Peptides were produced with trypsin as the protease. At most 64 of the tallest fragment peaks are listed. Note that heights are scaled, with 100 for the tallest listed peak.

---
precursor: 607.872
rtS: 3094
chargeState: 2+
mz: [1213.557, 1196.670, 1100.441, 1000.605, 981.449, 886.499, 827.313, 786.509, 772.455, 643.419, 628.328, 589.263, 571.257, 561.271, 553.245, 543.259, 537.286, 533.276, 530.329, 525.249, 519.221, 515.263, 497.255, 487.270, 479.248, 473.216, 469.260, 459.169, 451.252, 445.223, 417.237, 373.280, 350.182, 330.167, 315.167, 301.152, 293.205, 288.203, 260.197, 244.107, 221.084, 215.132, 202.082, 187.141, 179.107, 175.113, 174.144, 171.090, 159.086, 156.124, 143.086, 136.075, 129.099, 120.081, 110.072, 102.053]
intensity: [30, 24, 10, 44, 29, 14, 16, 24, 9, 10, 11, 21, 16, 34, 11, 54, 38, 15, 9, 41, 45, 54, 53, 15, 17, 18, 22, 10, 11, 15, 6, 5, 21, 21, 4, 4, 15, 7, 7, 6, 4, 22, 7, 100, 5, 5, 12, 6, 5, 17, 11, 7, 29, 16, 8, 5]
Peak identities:
260.197	y2 +LK
373.280	y3 +I
786.509	y7
1000.605	y9 +DV
330.167	b3 +TLD
187.141	a2
Putative peptide: TLDVTQALILK
Certainty: medium
Close rivals: TIGQEVTILLK, very low
The evidence is split between these peptides.
Observed mass: 1213.729 Da